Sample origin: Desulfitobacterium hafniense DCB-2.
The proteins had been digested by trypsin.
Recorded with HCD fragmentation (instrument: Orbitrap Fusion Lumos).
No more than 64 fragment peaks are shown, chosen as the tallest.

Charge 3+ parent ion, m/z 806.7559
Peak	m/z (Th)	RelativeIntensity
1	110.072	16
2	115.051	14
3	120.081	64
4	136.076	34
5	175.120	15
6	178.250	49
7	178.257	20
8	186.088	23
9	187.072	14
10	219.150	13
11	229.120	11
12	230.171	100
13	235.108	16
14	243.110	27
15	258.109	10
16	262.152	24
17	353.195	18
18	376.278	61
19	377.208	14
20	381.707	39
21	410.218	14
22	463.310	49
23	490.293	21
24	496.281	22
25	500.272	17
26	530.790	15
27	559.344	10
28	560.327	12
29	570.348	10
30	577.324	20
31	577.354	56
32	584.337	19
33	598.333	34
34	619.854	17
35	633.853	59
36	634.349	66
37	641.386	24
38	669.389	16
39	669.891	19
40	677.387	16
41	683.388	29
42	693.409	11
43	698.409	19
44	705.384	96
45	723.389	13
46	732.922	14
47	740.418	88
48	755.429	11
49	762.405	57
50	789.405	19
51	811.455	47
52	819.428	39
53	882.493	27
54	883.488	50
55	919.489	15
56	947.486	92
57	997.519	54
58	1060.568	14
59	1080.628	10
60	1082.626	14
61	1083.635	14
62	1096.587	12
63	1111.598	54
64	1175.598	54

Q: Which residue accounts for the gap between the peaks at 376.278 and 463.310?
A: The match is serine (S): gap 87.032, residue mass 87.032.

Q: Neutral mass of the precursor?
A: Take the m/z, subtract 1.00728, multiply what remains by 3, and you get 2417.246 Da.

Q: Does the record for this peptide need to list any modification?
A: Modified: yes (a TMT 6/10/11-plex tag on the N-terminus, oxidation on M1 and a TMT 6/10/11-plex tag on K19).

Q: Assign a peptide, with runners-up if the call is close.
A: (+229.16)-M(+15.99)ISGAGGQLDFVDAAYNSK(+229.16)
Assignment confidence: 0.99

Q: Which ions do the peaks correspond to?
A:
- internal GG, 115.051
- immonium F, 120.081
- immonium Y, 136.076
- internal GQ, 186.088
- internal DA, 187.072
- internal LD, 229.120
- intact tag, 230.171
- internal AY, 235.108
- internal GGQ, 243.110
- internal DAA, 258.109
- y_1, 376.278
- b_1, 377.208
- y_2, 463.310
- b_2, 490.293
- y_3-H2O, 559.344
- y_3-NH3, 560.327
- b_4-CH4SO, 570.348
- b_3, 577.324
- y_3, 577.354
- b_4, 634.349
- b_5-CH4SO, 641.386
- a_5, 677.387
- b_6-CH4SO, 698.409
- b_5, 705.384
- y_4-NH3, 723.389
- y_4, 740.418
- b_7-CH4SO, 755.429
- b_6, 762.405
- y_5, 811.455
- b_7, 819.428
- y_6, 882.493
- b_8-CH4SO, 883.488
- a_8, 919.489
- b_8, 947.486
- y_7, 997.519
- b_9, 1060.568
- y_8, 1096.587
- b_10-CH4SO, 1111.598
- b_10, 1175.598

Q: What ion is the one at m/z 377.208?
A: Peak m/z 377.208 -> b_1: the first residue (M), charge 1+.